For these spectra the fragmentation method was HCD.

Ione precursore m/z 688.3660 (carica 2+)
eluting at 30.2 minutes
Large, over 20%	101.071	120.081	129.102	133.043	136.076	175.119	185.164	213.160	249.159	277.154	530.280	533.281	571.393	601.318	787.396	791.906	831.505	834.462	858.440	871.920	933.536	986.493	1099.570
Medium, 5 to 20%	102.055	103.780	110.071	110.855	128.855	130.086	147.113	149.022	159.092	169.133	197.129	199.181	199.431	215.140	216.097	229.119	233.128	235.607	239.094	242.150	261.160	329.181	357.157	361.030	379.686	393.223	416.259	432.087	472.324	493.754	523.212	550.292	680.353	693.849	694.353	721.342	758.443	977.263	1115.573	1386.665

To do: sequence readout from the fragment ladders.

The precursor m/z of 688.3660 at charge 2+ translates to a neutral mass of 1374.717 Da.

y ions in order from the C-terminus, measured from water plus a proton (19.018):
y1 175.119: +156.101 = R
y3 393.223: +218.104 = a mass that would fit A + F
y4 530.280: +137.057 = H
y5 601.318: +71.038 = A
y6 787.396: +186.078 = W
y7 858.440: +71.044 = A
y8 986.493: +128.053 = Q
y9 1099.570: +113.077 = L/I
Taking the last y ion from MH+ leaves 276.15 = a mass that would fit L/I + Y

Sequence with mass gaps: <gap 276.15>LQAWAH<gap 218.104>R. L stands for leucine or isoleucine, which have the same mass.

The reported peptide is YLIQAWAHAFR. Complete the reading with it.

276.15 Da is YL, whose residues add up to 276.147.
218.104 Da is AF, whose residues add up to 218.106.
Whole peptide: calculated 1374.720 Da, measured 1374.717.

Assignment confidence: 0.99
Labelled peaks:
101.071: immonium Q
110.071: immonium H
120.081: immonium F
136.076: immonium Y
159.092: immonium W
175.119: y1+
242.150: int(IQ)
249.159: a2+
277.154: b2+
393.223: y3+
493.754: y8++
530.280: y4+
550.292: y9++
601.318: y5+
787.396: y6+
858.440: y7+
986.493: y8+
1099.570: y9+